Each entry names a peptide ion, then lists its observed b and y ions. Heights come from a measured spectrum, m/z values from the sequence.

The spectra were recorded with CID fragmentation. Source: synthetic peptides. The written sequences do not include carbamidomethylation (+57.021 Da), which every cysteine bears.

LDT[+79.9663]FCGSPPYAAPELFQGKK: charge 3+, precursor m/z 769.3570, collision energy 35
229.118 2 b2
230.648 1 y4^2
332.229 3 y3
360.724 2 y6^2
410.132 10 b3
425.245 2 y7^2
460.288 9 y4
473.771 39 y8^2
509.290 14 y9^2
544.809 7 y10^2
557.201 5 b4
607.356 7 y5
626.340 6 y11^2
674.867 12 y12^2
717.231 16 b5
720.440 23 y6
723.393 100 y13^2
795.420 62 y15^2
849.483 5 y7
861.285 5 b7
875.435 72 y16^2
946.536 54 y8
948.969 39 y17^2
958.338 4 b8
1017.573 11 y9
1039.476 9 y18^2
1055.390 1 b9
1080.479 2 b19^2
1088.610 9 y10
1096.990 3 y19^2
1218.454 2 b10
1251.673 2 y11
1289.491 1 b11
1348.726 3 y12
1360.528 2 b12
1445.779 1 y13

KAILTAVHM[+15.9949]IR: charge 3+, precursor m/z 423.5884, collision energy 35
157.115 1 b3^2
175.119 2 y1
200.139 1 b2
286.652 21 y4^2
288.203 4 y2
313.223 1 b3
336.187 9 y5^2
371.705 7 y6^2
417.763 15 b8^2
435.238 11 y3
478.771 21 y8^2
491.281 3 b9^2
527.355 1 b5
535.313 30 y9^2
570.832 100 y10^2
572.297 29 y4
598.392 8 b6
671.366 5 y5
697.461 5 b7
742.403 3 y6
843.451 3 y7

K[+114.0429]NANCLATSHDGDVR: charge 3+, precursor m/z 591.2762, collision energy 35
175.119 1 y1
274.187 43 y2
349.664 1 y6^2
357.188 2 b2
393.180 1 y7^2
428.225 2 b3
443.704 2 y8^2
446.236 2 y4
479.223 1 y9^2
561.263 3 y5
606.283 1 b10^2
615.780 1 y11^2
663.796 4 b11^2
672.802 5 y12^2
698.322 3 y6
702.299 2 b5
708.320 9 y13^2
749.821 100 b13^2
765.342 7 y14^2
785.354 3 y7
799.355 1 b14^2
815.383 2 b6
886.401 5 y8
957.438 2 y9
987.468 1 b8